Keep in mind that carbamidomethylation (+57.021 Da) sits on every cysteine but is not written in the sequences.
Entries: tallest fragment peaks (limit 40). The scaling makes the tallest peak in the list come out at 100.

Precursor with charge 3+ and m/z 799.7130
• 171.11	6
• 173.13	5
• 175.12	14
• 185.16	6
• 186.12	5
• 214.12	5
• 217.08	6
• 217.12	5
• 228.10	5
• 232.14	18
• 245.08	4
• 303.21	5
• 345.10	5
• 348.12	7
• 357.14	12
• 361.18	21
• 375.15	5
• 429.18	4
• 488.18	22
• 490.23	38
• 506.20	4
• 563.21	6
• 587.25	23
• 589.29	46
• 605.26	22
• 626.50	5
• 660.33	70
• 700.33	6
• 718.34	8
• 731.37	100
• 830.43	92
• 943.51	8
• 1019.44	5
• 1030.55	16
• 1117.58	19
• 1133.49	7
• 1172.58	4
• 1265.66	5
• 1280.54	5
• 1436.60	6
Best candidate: SGTEMVLADDNFSSIVAAVEEGR
Posterior probability: 99%
Competing matches: none
PTMs: none
Monoisotopic mass: 2396.1166 Da
Bond coverage: 17 of 22
From protein: Calcium-transporting ATPase (TRIADDRAFT_28963, B3S4L8)
Protein positions: 728-750
Precursor neutral mass: 2396.117 Da
Specificity: one end was not made by the enzyme
Labelled peaks: 171.11 is internal-VA, 175.12 is y1, 228.10 is b3-H2O, 232.14 is y2, 345.10 is internal-DDN, 357.14 is b4-H2O, 361.18 is y3, 375.15 is b4, 488.18 is b5-H2O, 490.23 is y4, 506.20 is b5, 587.25 is b6-H2O, 589.29 is y5, 605.26 is b6, 660.33 is y6, 700.33 is b7-H2O, 718.34 is b7, 731.37 is y7, 830.43 is y8, 943.51 is y9, 1019.44 is b10, 1030.55 is y10, 1117.58 is y11, 1133.49 is b11, 1280.54 is b12, 1436.60 is b14-H2O

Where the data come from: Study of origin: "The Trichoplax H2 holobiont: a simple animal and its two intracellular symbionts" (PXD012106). Species: Trichoplax sp. H2. Experimental condition: material: whole animals. The digestion used trypsin. The peptide ions were fragmented by HCD; the mass spectrometer was Q Exactive.